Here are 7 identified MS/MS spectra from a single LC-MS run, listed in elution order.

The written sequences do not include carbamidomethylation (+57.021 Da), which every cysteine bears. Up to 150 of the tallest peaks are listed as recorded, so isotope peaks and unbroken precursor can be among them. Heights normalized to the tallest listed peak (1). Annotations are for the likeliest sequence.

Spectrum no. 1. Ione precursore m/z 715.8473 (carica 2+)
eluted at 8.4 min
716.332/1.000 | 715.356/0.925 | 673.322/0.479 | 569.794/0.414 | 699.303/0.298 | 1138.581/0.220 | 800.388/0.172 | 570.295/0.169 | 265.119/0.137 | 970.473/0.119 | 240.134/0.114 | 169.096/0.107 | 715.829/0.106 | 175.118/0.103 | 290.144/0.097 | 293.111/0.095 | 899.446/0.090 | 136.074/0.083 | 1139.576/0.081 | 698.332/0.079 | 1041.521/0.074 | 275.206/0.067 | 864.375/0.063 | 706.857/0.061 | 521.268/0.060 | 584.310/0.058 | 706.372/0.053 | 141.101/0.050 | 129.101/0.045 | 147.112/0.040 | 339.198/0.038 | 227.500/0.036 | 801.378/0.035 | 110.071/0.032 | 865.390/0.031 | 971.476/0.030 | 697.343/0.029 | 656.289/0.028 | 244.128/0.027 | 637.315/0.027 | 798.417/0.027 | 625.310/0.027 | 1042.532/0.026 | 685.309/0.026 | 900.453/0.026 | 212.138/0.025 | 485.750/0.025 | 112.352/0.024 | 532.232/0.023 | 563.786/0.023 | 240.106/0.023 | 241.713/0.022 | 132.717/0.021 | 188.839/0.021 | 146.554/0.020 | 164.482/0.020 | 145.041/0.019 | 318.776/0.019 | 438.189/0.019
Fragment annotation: 110.071: immonium H | 129.101: y1-H2O | 136.074: immonium Y | 141.101: internal PA-CO | 147.112: y1 | 169.096: internal PA | 240.134: internal PAA | 244.128: internal DK | 265.119: a2 | 275.206: y2 | 293.111: b2 | 339.198: internal PAAV | 485.750: y9++ | 521.268: y10++ | 532.232: b5 | 569.794: y11++ | 570.295: y11++ isotope | 584.310: y5 | 625.310: y12-H2O++ | 706.857: prec-H2O++ | 800.388: y7 | 899.446: y8 | 900.453: y8 isotope | 970.473: y9 | 971.476: y9 isotope | 1041.521: y10 | 1042.532: y10 isotope | 1138.581: y11 | 1139.576: y11 isotope
Best match: YEPAAVSEHGDKK (99%)
Modifications: none
Mass error: -2.6 ppm
Matched intensity: 40%
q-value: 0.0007
Protein match: Sodium/potassium-transporting ATPase subunit alpha-1 (ATP1A1, Q08DA1)
Position in protein: 10-22

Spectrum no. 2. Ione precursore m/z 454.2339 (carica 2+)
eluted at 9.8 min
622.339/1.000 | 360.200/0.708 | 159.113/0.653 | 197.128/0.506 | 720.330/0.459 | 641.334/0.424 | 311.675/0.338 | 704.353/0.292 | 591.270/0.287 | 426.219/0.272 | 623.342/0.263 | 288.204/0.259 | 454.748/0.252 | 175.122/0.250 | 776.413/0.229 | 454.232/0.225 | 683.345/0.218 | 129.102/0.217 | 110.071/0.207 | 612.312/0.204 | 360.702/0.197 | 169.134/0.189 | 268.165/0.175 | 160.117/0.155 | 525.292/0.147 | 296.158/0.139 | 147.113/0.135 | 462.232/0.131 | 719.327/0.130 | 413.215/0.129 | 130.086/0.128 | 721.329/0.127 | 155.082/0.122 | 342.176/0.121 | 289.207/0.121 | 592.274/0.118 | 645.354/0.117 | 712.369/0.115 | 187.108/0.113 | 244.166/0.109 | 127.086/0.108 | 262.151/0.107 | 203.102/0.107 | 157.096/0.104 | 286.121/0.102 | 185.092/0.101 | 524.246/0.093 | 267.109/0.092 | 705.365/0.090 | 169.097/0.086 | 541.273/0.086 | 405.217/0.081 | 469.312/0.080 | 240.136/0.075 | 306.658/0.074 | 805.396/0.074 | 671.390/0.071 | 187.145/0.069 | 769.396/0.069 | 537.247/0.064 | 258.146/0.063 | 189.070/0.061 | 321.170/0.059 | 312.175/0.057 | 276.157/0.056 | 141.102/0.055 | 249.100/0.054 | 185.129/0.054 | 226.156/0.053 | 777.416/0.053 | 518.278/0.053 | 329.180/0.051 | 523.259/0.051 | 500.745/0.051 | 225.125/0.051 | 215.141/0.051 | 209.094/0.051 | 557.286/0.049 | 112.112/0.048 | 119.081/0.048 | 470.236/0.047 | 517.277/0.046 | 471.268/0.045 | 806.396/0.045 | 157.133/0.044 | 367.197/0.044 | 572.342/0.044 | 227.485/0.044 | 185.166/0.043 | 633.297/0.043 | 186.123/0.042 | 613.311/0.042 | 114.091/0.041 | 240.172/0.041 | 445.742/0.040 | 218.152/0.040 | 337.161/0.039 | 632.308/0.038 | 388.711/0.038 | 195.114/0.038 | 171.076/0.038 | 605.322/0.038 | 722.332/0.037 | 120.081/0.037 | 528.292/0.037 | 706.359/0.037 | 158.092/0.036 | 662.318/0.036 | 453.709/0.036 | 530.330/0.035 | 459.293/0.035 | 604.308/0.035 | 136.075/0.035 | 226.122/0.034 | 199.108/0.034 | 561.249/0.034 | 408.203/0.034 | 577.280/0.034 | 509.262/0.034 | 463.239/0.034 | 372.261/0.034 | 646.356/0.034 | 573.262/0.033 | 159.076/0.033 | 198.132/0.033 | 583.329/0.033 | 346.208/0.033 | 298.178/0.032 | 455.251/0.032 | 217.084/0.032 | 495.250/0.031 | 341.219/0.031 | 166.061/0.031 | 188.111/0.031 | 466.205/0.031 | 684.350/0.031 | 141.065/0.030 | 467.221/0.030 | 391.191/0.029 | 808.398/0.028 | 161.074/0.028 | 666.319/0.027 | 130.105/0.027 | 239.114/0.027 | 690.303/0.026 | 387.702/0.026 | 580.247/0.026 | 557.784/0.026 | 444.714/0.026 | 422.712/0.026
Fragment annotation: 110.071: immonium H | 129.102: y1-H2O | 130.086: y1-NH3 | 130.105: y1-H2O isotope | 147.113: y1 | 197.128: a2 | 198.132: a2 isotope | 225.125: b2 | 258.146: y2-H2O | 268.165: a3 | 276.157: y2 | 296.158: b3 | 306.658: y5++ | 337.161: internal AQH | 342.176: y6++ | 367.197: b4 | 413.215: y3 | 454.232: prec++ | 466.205: internal AQHE | 495.250: b5 | 523.259: y4-H2O | 524.246: y4-NH3 | 541.273: y4 | 612.312: y5 | 613.311: y5 isotope | 632.308: b6 | 666.319: y6-NH3 | 683.345: y6 | 684.350: y6 isotope
Best match: [Gln->pyro-Glu]-QLAAQHEK (99%)
Modifications: cyclisation to pyroglutamate on the N-terminus
Mass error: -3.0 ppm
Matched intensity: 21%
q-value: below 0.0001
Protein match: Electron transfer flavoprotein-ubiquinone oxidoreductase, mitochondrial (ETFDH, Q2KIG0)
Position in protein: 89-96

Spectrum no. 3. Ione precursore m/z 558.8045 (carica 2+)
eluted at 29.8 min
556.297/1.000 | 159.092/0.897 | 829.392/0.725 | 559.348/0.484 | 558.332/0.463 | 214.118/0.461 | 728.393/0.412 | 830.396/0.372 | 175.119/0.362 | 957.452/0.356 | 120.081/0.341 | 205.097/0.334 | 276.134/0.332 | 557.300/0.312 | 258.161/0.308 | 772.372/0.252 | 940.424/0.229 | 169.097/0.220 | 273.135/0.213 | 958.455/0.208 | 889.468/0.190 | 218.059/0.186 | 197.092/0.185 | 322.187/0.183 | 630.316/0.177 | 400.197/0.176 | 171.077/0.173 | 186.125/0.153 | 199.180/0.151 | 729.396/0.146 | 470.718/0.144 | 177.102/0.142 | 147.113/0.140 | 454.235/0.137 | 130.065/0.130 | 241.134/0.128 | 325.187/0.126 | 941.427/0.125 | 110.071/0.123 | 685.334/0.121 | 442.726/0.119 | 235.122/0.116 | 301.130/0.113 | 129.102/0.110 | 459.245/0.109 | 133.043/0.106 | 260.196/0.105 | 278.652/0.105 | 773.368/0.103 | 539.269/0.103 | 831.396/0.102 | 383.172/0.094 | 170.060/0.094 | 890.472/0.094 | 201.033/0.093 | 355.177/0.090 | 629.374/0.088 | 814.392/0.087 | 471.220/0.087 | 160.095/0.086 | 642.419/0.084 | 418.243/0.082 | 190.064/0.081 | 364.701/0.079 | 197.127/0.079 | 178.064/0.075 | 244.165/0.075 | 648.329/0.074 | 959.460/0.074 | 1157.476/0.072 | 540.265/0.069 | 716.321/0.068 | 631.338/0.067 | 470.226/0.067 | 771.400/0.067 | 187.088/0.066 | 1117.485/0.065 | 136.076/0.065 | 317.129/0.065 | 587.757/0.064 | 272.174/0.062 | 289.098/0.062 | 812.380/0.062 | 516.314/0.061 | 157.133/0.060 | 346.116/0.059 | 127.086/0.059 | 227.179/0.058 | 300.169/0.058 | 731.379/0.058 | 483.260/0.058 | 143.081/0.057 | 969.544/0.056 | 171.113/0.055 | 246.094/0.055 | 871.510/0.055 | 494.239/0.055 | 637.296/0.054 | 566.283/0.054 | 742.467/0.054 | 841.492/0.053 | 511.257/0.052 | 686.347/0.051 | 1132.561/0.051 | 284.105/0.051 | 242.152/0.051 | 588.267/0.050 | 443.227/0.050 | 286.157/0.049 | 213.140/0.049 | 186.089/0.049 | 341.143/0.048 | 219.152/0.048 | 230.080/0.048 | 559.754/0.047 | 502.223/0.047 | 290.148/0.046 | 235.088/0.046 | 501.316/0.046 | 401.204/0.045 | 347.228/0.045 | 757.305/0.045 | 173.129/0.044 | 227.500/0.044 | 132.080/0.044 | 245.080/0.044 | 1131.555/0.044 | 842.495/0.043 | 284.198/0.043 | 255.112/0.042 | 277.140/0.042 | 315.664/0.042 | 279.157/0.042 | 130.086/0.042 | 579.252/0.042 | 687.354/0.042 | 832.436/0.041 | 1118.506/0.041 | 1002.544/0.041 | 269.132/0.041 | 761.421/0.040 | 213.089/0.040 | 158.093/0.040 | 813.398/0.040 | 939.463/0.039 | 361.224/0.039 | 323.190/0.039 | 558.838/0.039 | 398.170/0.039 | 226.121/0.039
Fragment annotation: 120.081: immonium F | 129.102: y1-H2O | 130.086: y1-NH3 | 147.113: y1 | 177.102: a2 | 187.088: b2-H2O | 205.097: b2 | 276.134: b3 | 277.140: b3 isotope | 364.701: y7++ | 516.314: y5 | 631.338: y6 | 728.393: y7 | 729.396: y7 isotope | 969.544: y10
Best match: FGALPDQGIAK (90%)
Modifications: none
Mass error: -2.7 ppm
Matched intensity: 13%
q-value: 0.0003
Protein match: IGBP1 protein (IGBP1, A7YY24)
Position in protein: 278-288
Probably co-isolated: VNWVGCQGSEPHFR (3+), giving 175.119: y1 | 214.118: b2 | 322.187: y2 | 400.197: b3 | 459.245: y3 | 556.297: y4 | 716.321: b6 | 772.372: y6 | 829.392: y7 | 957.452: y8 | 1117.485: y9

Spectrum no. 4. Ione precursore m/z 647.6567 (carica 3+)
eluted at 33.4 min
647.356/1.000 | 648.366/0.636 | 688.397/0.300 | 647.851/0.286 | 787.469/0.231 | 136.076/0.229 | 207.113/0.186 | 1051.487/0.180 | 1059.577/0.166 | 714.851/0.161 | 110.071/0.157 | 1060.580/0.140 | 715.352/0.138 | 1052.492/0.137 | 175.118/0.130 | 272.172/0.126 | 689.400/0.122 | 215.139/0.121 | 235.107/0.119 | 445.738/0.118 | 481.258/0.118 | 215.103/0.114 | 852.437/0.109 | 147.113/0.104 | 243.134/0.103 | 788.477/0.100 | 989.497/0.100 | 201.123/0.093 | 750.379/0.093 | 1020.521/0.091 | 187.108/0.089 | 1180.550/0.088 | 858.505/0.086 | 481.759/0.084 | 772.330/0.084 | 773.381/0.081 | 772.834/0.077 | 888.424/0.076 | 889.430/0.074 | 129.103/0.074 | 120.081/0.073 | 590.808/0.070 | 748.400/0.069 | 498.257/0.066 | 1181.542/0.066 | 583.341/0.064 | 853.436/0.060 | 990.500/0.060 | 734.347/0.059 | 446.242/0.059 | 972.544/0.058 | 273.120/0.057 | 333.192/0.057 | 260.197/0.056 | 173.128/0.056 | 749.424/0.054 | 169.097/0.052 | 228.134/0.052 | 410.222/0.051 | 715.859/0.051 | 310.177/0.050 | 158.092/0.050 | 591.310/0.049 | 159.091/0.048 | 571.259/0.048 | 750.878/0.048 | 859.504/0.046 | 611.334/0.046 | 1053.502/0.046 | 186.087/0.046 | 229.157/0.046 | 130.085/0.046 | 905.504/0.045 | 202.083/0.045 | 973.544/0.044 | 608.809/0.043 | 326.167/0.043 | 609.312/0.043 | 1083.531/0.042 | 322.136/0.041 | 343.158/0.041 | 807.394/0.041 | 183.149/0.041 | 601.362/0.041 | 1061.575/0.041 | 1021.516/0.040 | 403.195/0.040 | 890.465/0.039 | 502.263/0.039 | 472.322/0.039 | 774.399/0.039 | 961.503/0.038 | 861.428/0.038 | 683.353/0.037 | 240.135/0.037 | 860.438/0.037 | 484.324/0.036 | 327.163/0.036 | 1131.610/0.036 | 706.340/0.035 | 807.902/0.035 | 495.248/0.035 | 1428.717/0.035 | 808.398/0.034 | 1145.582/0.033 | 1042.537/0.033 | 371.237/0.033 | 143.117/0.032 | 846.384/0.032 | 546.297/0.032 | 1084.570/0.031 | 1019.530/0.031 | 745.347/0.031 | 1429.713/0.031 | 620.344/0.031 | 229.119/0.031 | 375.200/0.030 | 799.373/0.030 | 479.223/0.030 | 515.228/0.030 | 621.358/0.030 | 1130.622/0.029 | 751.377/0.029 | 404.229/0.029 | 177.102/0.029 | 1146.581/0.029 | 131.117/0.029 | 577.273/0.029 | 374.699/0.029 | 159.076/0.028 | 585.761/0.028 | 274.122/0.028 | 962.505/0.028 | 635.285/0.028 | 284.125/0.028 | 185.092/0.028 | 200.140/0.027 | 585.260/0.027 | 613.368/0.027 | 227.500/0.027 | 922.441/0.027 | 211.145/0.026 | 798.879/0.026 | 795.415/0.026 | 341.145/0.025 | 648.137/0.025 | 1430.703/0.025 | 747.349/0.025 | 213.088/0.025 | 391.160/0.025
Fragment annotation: 110.071: immonium H | 129.103: y1-H2O | 130.085: y1-NH3 | 147.113: y1 | 159.091: immonium W | 187.108: a2 | 215.103: b2 | 228.134: internal AGV | 260.197: y2 | 284.125: internal APD | 310.177: b3-H2O | 341.145: internal PDAG | 495.248: y8++ | 577.273: internal PDAGVH | 583.341: y4 | 608.809: y11++ | 609.312: y11++ isotope | 706.340: y13-NH3++ | 714.851: y13++ | 715.352: y13++ isotope | 715.859: y13++ 2nd isotope | 750.379: y14++ | 750.878: y14++ isotope | 751.377: y14++ 2nd isotope | 795.415: y6 | 798.879: y15-NH3++ | 799.373: y15-NH3++ isotope | 807.394: y15++ | 807.902: y15++ isotope | 808.398: y15++ 2nd isotope | 852.437: y7 | 853.436: y7 isotope | 989.497: y8 | 990.500: y8 isotope | 1145.582: y10 | 1146.581: y10 isotope | 1428.717: y13 | 1429.713: y13 isotope
Best match: VDINAPDAGVHGPDWHLK (99%)
Modifications: none
Mass error: -3.0 ppm
Matched intensity: 21%
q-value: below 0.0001
Protein match: AHNAK nucleoprotein (AHNAK, A0A3Q1NE82)
Position in protein: 1750-1767

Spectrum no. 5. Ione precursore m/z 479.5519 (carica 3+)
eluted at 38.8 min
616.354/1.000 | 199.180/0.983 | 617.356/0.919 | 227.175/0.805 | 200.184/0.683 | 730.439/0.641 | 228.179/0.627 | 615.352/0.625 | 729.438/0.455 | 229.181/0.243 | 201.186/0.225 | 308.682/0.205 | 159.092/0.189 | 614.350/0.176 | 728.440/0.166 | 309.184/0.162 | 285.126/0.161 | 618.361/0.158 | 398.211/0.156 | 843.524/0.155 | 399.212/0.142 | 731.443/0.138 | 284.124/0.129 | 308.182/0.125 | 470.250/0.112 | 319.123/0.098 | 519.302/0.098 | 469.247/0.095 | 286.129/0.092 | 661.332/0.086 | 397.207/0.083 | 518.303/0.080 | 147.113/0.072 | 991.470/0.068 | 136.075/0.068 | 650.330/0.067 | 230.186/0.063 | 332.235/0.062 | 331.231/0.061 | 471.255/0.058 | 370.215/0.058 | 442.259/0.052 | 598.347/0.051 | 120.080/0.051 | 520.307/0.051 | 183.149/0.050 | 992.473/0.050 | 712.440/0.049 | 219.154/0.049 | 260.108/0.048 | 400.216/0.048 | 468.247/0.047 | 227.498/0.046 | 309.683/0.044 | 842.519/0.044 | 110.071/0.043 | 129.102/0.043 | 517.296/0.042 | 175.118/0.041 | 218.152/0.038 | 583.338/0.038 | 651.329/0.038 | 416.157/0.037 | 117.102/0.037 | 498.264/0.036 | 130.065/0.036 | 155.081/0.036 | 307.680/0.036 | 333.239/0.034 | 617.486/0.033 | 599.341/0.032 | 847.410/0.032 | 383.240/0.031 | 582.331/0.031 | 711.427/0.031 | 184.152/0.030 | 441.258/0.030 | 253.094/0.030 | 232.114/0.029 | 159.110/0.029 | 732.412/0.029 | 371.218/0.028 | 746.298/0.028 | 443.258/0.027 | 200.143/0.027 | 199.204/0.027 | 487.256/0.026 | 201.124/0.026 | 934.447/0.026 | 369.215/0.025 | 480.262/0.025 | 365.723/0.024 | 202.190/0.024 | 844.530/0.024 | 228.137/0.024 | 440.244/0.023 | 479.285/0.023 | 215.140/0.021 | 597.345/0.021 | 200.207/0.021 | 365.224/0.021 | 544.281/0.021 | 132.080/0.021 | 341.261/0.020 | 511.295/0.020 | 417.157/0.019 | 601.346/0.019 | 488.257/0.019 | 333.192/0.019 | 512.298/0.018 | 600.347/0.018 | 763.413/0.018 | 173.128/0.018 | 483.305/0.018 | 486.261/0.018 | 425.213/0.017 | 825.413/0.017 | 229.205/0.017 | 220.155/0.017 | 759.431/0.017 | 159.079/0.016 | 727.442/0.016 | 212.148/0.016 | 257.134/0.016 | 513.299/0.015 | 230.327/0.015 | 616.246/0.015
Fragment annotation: 110.071: immonium H | 129.102: y1-H2O | 136.075: immonium Y | 147.113: y1 | 159.092: immonium W | 232.114: a2 | 260.108: b2 | 383.240: y3 | 480.262: y4-H2O | 498.264: y4 | 661.332: y5 | 847.410: y6 | 934.447: y7 | 991.470: y8 | 992.473: y8 isotope
Best match: VCWGSWYDHVK (90%)
Modifications: only the fixed ones
Mass error: -0.3 ppm
Matched intensity: 6%
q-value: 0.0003

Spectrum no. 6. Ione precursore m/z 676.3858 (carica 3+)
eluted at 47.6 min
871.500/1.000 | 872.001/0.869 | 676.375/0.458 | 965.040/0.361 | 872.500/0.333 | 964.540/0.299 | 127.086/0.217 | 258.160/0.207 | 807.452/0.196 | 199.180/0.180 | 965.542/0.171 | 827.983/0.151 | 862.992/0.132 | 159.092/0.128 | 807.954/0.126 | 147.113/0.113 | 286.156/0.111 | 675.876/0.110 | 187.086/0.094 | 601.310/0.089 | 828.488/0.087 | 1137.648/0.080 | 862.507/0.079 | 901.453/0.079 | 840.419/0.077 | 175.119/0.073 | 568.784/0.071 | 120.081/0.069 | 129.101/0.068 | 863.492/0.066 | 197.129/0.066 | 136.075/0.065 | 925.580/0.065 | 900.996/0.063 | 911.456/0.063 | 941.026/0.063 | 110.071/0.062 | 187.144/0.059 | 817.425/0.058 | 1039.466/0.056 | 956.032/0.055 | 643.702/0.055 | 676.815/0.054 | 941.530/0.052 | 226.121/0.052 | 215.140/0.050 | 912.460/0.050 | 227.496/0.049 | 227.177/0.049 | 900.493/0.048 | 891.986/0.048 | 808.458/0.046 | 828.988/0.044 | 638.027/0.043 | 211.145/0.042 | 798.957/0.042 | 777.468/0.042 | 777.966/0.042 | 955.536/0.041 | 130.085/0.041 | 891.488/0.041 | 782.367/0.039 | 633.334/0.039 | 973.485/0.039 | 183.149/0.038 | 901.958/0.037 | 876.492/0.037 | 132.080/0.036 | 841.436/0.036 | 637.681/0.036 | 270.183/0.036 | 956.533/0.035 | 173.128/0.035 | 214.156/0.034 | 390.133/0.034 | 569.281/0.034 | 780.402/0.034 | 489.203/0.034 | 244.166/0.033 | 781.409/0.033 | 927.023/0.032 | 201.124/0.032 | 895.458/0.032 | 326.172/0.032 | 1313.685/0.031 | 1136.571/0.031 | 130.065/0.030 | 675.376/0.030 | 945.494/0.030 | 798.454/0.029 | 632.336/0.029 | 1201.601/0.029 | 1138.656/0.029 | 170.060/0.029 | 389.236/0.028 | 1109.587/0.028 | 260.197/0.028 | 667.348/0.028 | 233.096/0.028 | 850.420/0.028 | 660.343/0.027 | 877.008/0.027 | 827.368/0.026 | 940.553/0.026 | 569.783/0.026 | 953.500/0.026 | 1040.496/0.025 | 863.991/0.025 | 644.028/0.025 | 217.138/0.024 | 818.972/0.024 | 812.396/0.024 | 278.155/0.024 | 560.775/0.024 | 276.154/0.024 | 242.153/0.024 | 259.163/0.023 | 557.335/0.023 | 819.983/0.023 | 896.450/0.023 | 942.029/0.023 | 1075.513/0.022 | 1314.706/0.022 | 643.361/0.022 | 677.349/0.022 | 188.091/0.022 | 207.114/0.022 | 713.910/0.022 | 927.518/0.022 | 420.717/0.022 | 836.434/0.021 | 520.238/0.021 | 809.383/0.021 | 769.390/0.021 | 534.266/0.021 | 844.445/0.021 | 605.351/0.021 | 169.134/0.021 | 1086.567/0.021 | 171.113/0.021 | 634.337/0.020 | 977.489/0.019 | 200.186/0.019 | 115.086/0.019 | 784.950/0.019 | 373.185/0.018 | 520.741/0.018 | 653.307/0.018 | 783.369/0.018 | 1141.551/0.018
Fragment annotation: 120.081: immonium F | 129.101: y1-H2O | 130.085: y1-NH3 | 147.113: y1 | 159.092: immonium W | 258.160: a2 | 259.163: a2 isotope | 276.154: y2 | 286.156: b2 | 326.172: internal PDL | 373.185: b3 | 389.236: y3 | 557.335: y5 | 643.361: y16+++ | 777.468: y13++ | 777.966: y13++ isotope | 818.972: y14-H2O++ | 827.983: y14++ | 828.488: y14++ isotope | 828.988: y14++ 2nd isotope | 862.507: y15-H2O++ | 862.992: y15-NH3++ | 863.492: y15-NH3++ isotope | 863.991: y15-NH3++ 2nd isotope | 871.500: y15++ | 872.001: y15++ isotope | 872.500: y15++ 2nd isotope | 876.492: b15++ | 925.580: y8 | 941.026: b16++ | 941.530: b16++ isotope | 942.029: b16++ 2nd isotope | 955.536: y16-H2O++ | 956.032: y16-NH3++ | 956.533: y16-NH3++ isotope | 964.540: y16++ | 965.040: y16++ isotope | 965.542: y16++ 2nd isotope | 1137.648: y10 | 1138.656: y10 isotope | 1314.706: b11
Best match: VWSTFLRPDLVRPALEK (99%)
Modifications: none
Mass error: -0.4 ppm
Matched intensity: 51%
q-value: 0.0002
Protein match: NADP-dependent oxidoreductase domain-containing protein (LOC527068, M0QW04)
Position in protein: 85-101

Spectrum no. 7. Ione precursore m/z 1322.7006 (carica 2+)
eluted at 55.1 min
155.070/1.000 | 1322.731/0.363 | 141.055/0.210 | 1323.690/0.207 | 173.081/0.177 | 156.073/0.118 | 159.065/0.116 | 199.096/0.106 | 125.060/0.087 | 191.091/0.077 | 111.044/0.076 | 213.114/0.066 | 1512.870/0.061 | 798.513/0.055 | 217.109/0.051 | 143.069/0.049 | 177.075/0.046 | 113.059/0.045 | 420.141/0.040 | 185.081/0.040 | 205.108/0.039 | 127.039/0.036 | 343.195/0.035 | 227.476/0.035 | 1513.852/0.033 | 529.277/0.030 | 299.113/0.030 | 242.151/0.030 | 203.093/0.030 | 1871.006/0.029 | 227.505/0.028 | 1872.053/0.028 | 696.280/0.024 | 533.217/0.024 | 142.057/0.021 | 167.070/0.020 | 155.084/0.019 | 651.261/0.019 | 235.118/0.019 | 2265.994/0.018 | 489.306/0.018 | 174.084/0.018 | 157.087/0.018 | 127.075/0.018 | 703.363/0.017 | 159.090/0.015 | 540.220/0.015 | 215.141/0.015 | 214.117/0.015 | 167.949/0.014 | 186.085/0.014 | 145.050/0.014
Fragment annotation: 159.090: immonium W | 215.141: b2 | 343.195: b3 | 489.306: y5 | 529.277: b4 | 798.513: y8 | 1512.870: y14 | 1871.006: y17
Best match: TLQWMNPNFPFLLEDPVLSAIAK (90%)
Modifications: none
Mass error: +3.6 ppm
Matched intensity: 7%
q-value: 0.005
Protein match: NADP-dependent oxidoreductase domain-containing protein (LOC527068, M0QW04)
Position in protein: 224-246

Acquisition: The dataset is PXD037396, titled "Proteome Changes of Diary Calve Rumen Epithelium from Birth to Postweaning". Material from Bos taurus was analysed. Rumen epithelium ground in liquid nitrogen, lysed in urea buffer, reduced, alkylated, acetone precipitated, trypsin digested and C18 desalted. Label-free nanoLC-MS/MS on a C18 column with a Q Exactive HF, data-dependent top-40 HCD. Sample conditions: strain: Holstein; material: rumen epithelium. Proteins were subjected to digestion with trypsin. Mass spectrometer: Q Exactive HF. Fragmentation method: HCD.